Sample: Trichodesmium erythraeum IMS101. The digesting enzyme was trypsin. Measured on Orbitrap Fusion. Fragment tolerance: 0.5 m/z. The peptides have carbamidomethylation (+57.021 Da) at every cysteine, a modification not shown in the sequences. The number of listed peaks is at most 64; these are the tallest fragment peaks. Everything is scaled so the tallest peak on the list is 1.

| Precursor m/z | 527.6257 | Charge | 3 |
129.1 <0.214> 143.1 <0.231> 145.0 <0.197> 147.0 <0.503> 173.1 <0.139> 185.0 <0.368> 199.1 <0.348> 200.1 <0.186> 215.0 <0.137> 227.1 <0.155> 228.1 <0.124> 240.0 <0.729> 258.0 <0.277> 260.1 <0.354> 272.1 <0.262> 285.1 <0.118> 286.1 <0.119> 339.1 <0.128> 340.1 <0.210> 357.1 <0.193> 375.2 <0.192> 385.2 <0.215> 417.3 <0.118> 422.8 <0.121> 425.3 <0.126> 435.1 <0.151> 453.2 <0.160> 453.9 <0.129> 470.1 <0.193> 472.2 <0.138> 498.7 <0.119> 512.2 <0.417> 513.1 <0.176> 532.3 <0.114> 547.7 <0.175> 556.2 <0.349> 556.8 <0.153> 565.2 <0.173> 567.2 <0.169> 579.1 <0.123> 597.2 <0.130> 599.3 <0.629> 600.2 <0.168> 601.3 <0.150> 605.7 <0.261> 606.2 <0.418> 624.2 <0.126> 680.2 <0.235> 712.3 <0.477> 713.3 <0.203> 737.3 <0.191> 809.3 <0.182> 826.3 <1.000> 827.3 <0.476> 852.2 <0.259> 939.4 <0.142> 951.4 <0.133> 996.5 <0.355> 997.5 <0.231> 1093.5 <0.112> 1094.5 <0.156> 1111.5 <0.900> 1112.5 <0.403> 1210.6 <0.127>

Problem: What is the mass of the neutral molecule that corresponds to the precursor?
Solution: Neutral mass: 1579.855 Da; formula: (m/z − 1.00728) × 3.

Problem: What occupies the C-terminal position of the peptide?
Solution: The residue is lysine (K).

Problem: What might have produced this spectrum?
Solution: GSIIVDGINLSHDLK (0.99)

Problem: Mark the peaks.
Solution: 147.0 -> y1 +K, 260.1 -> y2 +L, 375.2 -> y3 +D, 512.2 -> y4 +H, 599.3 -> y5 +S, 712.3 -> y6 +L, 826.3 -> y7 +N, 939.4 -> y8 +I, 996.5 -> y9 +G, 498.7 -> y9 2+, 1111.5 -> y10 +D, 556.2 -> y10 2+, 1210.6 -> y11 +V, 606.2 -> y11 2+, 145.0 -> b2 +GS, 258.0 -> b3 +I, 435.1 -> b9 2+, 129.1 -> y1-H2O, 809.3 -> y7-NH3, 1093.5 -> y10-H2O, 1094.5 -> y10-NH3, 240.0 -> b3-H2O, 567.2 -> b6-H2O, 357.1 -> y3-H2O or y6 2+, 470.1 -> y8 2+ or b5, 513.1 -> y4 13C, 600.2 -> y5 13C, 713.3 -> y6 13C, 827.3 -> y7 13C, 997.5 -> y9 13C, 1112.5 -> y10 13C